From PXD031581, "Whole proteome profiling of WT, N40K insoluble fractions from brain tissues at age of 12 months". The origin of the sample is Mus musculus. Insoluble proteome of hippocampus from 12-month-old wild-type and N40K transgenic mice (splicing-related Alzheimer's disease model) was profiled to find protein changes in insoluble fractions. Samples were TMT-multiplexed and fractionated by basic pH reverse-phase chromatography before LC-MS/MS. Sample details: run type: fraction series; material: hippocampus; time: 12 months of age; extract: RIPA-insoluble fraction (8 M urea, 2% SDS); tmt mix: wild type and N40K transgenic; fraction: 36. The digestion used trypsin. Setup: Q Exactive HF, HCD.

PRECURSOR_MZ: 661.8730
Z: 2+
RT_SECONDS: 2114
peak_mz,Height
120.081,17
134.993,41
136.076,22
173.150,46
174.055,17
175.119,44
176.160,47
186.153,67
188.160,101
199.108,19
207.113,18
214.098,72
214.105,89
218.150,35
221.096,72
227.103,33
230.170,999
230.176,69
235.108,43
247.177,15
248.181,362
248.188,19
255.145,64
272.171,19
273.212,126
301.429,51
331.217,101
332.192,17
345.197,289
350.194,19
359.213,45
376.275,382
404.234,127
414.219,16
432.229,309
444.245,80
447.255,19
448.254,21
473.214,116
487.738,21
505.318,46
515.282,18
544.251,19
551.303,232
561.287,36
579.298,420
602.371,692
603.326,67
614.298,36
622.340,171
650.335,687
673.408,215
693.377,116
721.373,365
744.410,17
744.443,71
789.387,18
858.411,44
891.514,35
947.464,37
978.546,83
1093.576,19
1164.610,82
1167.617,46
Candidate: [+229.1629]-DSFAAPEK[+229.1629]
How sure: 99%
Other contenders: -
Chemical formula: C54[13C]8H97N11[15N]2O18
Bond coverage: 7 of 7
Measured neutral mass: 1321.731 Da
Fragment matches: 120.081: F immonium, 199.108: internal PE-CO, 207.113: internal SF-CO, 227.103: internal PE, 230.170: whole tag, 235.108: internal SF, 345.197: b1, 376.275: y1, 404.234: a2, 414.219: b2-H2O, 432.229: b2, 505.318: y2, 551.303: a3, 561.287: b3-H2O, 579.298: b3, 602.371: y3, 622.340: a4, 650.335: b4, 673.408: y4, 693.377: a5, 721.373: b5, 744.443: y5, 891.514: y6, 947.464: b7, 978.546: y7